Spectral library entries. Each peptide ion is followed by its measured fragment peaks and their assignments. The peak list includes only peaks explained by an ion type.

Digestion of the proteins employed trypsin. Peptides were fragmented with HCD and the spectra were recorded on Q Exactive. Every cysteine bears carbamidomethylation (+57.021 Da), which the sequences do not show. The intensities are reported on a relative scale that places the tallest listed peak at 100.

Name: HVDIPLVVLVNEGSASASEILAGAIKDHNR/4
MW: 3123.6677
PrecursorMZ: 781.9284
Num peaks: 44
215.139 28 EI-28 internal
216.098 8 GSA internal
229.118 6 DI internal
237.135 12 b2
243.134 6 EI internal
244.093 18 NE internal
281.652 10 b5^2
289.162 7 y2
330.166 21 SEI internal
343.161 7 VNE internal
352.161 14 b3
387.729 46 b7^2
426.221 46 y3
437.264 62 b8^2
465.246 39 b4
493.806 17 b9^2
541.248 16 y4
669.343 16 y5
675.383 55 b6
746.457 7 a7
747.905 12 y14^2
774.451 100 b7
791.422 19 y15^2
826.939 15 y16^2
853.465 8 y7
870.457 12 y17^2
873.519 87 b8
898.966 50 y18^2
910.486 37 y8
954.483 8 y19-18^2
963.487 19 y19^2
981.522 36 y9
986.604 26 b9
1012.000 18 y20-17^2
1020.509 49 y20^2
1061.531 13 y21-17^2
1070.045 16 y21^2
1085.669 8 b10
1094.608 33 y10
1126.583 9 y22^2
1207.695 13 y11
1423.764 15 y13
1494.805 8 y14
1581.840 7 y15
Probability: 0.99

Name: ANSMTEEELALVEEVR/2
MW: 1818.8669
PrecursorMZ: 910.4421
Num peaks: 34
157.133 15 LA-28 internal
158.092 11 a2
169.060 14 b2-17
175.119 53 y1
185.128 23 LA internal
185.164 11 LV-28 internal
186.087 59 b2
202.082 12 NS internal
213.087 11 TE-18 internal
213.160 13 LV internal
219.079 12 SM internal
231.097 16 TE internal
255.108 61 b3-18
256.093 13 b3-17
259.092 16 EE internal
273.119 91 b3
274.187 55 y2
386.149 11 b4-18
403.229 30 y3
532.272 62 y4
631.340 70 y5
744.423 64 y6
815.461 94 y7
928.545 71 y8
1057.588 61 y9
1168.619 10 y10-18
1186.631 81 y10
1315.670 59 y11
1416.721 86 y12
1417.723 100 y12 13C
1547.759 12 y13
1548.766 17 y13 13C
1634.783 12 y14
1635.797 15 y14 13C
Probability: 0.99

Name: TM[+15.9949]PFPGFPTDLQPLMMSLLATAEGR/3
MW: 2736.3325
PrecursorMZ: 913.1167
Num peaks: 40
201.123 12 SL internal
211.144 49 PL internal
217.133 18 PF-28 internal
226.118 6 QP internal
229.118 9 DL internal
232.140 43 y2
242.149 5 LQ internal
245.128 12 PF internal
249.090 46 b2
296.123 18 PTD-18 internal
302.149 14 FPG internal
314.134 50 PTD internal
342.184 26 PLM internal
361.182 17 y3
399.202 4 PFPG internal
427.217 20 PTDL internal
429.213 9 b4-64
432.220 16 y4
465.215 5 a4
493.211 33 b4
533.267 49 y5
546.270 15 PFPGF internal
555.277 38 PTDLQ internal
604.304 91 y6
615.277 21 PGFPTD internal
695.361 5 y13^2
717.388 69 y7
730.354 13 b7-64
750.389 4 y14-18^2
776.341 12 b7-18
794.353 62 b7
830.475 26 y8
917.503 40 y9
1048.544 45 y10
1107.479 6 b10
1179.587 50 y11
1330.615 5 b12-18
1348.622 23 b12
1389.722 100 y13
1558.768 4 b14
Probability: 0.99

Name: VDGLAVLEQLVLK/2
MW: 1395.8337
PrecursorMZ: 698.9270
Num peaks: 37
102.055 10 immonium E
129.102 11 y1-18
130.086 10 y1-17
143.118 29 GL-28 internal
147.112 21 y1
171.112 23 GL internal
185.164 10 VL-28 internal
187.107 18 a2
213.159 10 VL internal
215.102 43 b2
215.138 7 LE-28 internal
242.149 26 QL internal
243.133 15 LE internal
258.108 8 EQ internal
260.196 20 y2
272.123 100 b3
286.139 46 DGL internal
341.217 12 QLV internal
353.181 6 LEQ-18 internal
357.176 44 DGLA internal
357.211 28 a4
359.264 15 y3
371.191 26 LEQ internal
385.207 9 b4
428.249 11 a5
438.234 6 b5-18
456.244 19 b5
470.260 13 VLEQ internal
472.348 11 y4
484.275 13 LEQL internal
600.407 12 y5
729.448 23 y6
842.532 49 y7
941.600 36 y8
1012.637 45 y9
1182.743 7 y11
1297.771 5 y12
Probability: 0.99

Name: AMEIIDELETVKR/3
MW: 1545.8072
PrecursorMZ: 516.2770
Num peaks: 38
173.128 4 TV-28 internal
175.090 100 a2
175.119 31 y1
183.113 5 TV-18 internal
199.180 23 II-28 internal
201.123 13 TV internal
203.084 50 b2
215.139 69 EI-28 internal
217.081 8 DE-28 internal
225.123 8 EI-18 internal
227.175 6 II internal
229.118 20 ID internal
233.095 10 ME-28 internal
243.133 32 EI internal
245.076 21 DE internal
261.090 18 ME internal
303.213 12 y2
332.127 19 b3
358.160 20 IDE internal
373.232 9 y6^2
374.173 4 MEI internal
402.281 7 y3
428.747 14 y7-18^2
437.753 11 y7^2
487.203 4 DELE internal
495.266 26 y8^2
503.329 29 y4
551.808 28 y9^2
608.349 8 y10^2
608.851 9 y10^2 13C
632.372 37 y5
663.865 9 y11-18^2
672.871 9 y11^2
745.455 30 y6
856.487 6 y7-18
874.497 29 y7
989.524 68 y8
1102.608 29 y9
Probability: 0.99